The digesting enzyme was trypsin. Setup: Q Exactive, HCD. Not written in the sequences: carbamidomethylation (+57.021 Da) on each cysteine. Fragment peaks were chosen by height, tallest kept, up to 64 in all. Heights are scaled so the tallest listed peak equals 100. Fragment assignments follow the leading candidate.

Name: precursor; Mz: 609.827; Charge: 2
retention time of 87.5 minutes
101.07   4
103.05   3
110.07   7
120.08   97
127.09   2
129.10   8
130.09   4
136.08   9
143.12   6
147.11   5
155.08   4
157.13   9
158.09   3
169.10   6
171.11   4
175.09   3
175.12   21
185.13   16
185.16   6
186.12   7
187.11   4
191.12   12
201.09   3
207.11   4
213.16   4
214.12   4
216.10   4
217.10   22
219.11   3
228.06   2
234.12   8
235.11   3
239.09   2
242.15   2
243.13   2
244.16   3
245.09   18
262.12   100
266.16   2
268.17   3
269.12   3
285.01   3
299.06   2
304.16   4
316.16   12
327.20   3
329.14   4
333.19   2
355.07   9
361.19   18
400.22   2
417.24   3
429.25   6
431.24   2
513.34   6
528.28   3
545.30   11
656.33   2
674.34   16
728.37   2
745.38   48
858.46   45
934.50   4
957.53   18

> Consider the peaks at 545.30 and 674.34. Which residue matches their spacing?
The gap is 129.04, which matches glutamate (E), residue mass 129.04.

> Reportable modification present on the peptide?
The answer is no.

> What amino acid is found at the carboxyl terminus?
Arginine (R).

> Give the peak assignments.
101.07 imm. Q, 120.08 imm. F, 157.13 internal-LA-CO, 158.09 y1-NH3, 175.12 y1, 185.13 internal-LA, 185.16 internal-VL-CO, 186.12 internal-NV-CO, 201.09 internal-AE, 213.16 internal-VL, 214.12 internal-NV, 234.12 a2, 242.15 internal-QL, 243.13 internal-LE, 245.09 b2-NH3, 262.12 b2, 304.16 y2, 327.20 internal-NVL, 329.14 internal-AEQ, 333.19 a3, 361.19 b3, 400.22 y3-NH3, 417.24 y3, 528.28 b5-NH3, 545.30 b5, 656.33 b6-H2O, 674.34 b6, 745.38 y6, 858.46 y7, 957.53 y8

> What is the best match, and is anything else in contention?
FNVLAEQLER
Confidence: 0.99

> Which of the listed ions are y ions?
y1, y2, y3, y6, y7 and y8.

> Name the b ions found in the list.
b2, b3, b5 and b6.

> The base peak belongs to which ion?
The identity of the m/z 262.12 peak is b2: the first 2 residues (FN), charge 1+.

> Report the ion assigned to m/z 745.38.
m/z 745.38 is due to y6, that is, the last 6 residues (AEQLER), charge 1+.